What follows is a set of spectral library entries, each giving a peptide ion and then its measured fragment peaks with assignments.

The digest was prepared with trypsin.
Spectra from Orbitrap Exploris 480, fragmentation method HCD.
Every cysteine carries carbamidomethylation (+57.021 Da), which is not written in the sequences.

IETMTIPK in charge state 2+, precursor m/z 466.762
110.0709:0.41;115.0862:0.14;120.0804:0.60;127.0861:0.08
129.1017:1.00 y1-H2O;130.0858:0.28 y1-NH3;136.0752:0.63;141.1020:0.09
143.0809:0.12;143.1174:0.31;147.1122:0.51 y1;157.1332:0.17
158.0922:0.08;159.0915:0.13;169.0968:0.08;171.0758:0.25
171.1126:0.15;171.1487:0.09;173.0917:0.09;173.1275:0.14
175.1184:0.37;183.1122:0.09;183.1483:0.09;185.1643:0.18
186.1229:0.23;187.1438:0.31;197.1281:0.09;199.1798:0.09
200.1387:0.07;201.1230:0.21;204.1342:0.08;213.1593:0.07
214.1181:0.07;215.1385:0.59 a2;218.1497:0.10;219.0790:0.21
226.1186:0.09;226.1534:0.13 y2-H2O;233.0956:0.10;240.1343:0.08
242.1487:0.09;243.1332:0.21 b2;244.1329:0.07;244.1647:0.87 y2
246.1806:0.07;316.1302:0.18 internal TMT-H2O;334.1417:0.14 internal TMT;346.2081:0.08
427.1628:0.08;429.2134:0.07;435.1977:0.08;438.3159:0.09
445.1710:0.11;505.2525:0.10;589.3401:0.07 y5;686.4224:0.15
690.3820:0.22 y6;717.3978:0.11;718.4001:0.12;719.3887:0.07
747.3873:0.07;764.4185:0.09;819.4199:0.15 y7;821.4518:0.12
Match confidence: 0.99

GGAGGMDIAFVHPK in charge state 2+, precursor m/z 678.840
110.0704:0.59 Imm-H;120.0799:1.00 Imm-F;129.1013:0.64 y1-H2O;130.0854:0.12 y1-NH3
133.0598:0.11;136.0747:0.81;141.0649:0.14;143.1169:0.18
147.0754:0.11;147.1117:0.25 y1;157.1325:0.11;159.0909:0.10
159.1116:0.12;171.1117:0.13;173.1274:0.10;174.0861:0.10
175.1179:0.36;185.1275:0.18;186.0865:0.19 b3;186.1213:0.12
187.1065:0.13;187.1428:0.10;198.0857:0.11;200.1380:0.15
201.1215:0.12;202.0808:0.11;215.1377:0.14;228.1325:0.18
233.1636:0.39;235.1106:0.13;244.0919:0.12;244.1637:0.40 y2
261.1581:0.24;285.1558:0.10;288.2005:0.13;349.1478:0.37
350.1317:0.14;355.1671:0.16;381.2213:0.23 y3;416.1710:0.18
420.2233:0.16;448.2159:0.24;455.2393:0.11 y8-NH3 2+;460.2363:0.23
508.2781:0.10;547.2931:0.09;626.2642:0.22;627.3690:0.14 y5
661.3393:0.11;683.3420:0.09;698.3955:0.33 y6;741.2917:0.31
811.4825:0.16 y7;854.3764:0.13;870.4067:0.09;894.3793:0.17
926.5051:0.30 y8;968.4163:0.25;985.4307:0.17;1007.4659:0.12
1057.5514:0.11 y9;1097.4594:0.33;1114.5537:0.12 y10;1171.5596:0.16
Match confidence: 0.99

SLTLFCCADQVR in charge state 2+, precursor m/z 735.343
110.0706:0.23;120.0801:0.49 Imm-F;129.1015:0.47;130.0858:0.10
133.0424:0.09 Imm-C(cam);136.0749:0.41;143.1172:0.11;147.1121:0.26
157.1330:0.09;159.0910:0.16;169.1328:0.06;171.1115:0.13
173.1275:0.62 a2;175.1182:0.30 y1;185.1637:0.09;187.0698:0.08 internal AD
187.1431:0.33 internal LT-CO;197.1267:0.12 internal LT-H2O;199.1075:0.10;200.1371:0.08 internal QV-CO
201.1221:0.54 b2;211.1424:0.08;215.1382:0.25 internal LT;227.1005:0.10
228.1327:0.10 internal QV;229.1177:0.07;231.0968:0.07;233.1277:0.17
233.1634:0.10 internal LF-CO;244.0927:0.08 internal DQ;244.1642:0.07;256.1647:0.07
261.1217:0.16;261.1562:0.12 internal LF;284.1591:0.47 b3-H2O;301.1857:0.08
302.1698:0.37 b3;369.2505:0.08;397.2433:0.13 b4-H2O;402.2406:0.23 y3
517.2692:0.12 y4;569.2462:0.09;588.3007:0.16 y5;682.3323:0.10
704.3612:0.09;731.3220:0.19;748.3365:0.34 y6;760.3785:0.21
768.3688:0.07;796.3785:0.10;844.4164:0.10;873.4691:0.15
874.4597:0.07;903.4758:0.09;908.3644:0.74 y7;958.4495:0.30
979.5449:0.07;1036.5258:0.08;1043.5439:0.16;1055.4313:1.00 y8
1071.5444:0.13;1133.5737:0.21;1168.5154:0.29 y9;1269.5659:0.22 y10
Match confidence: 0.90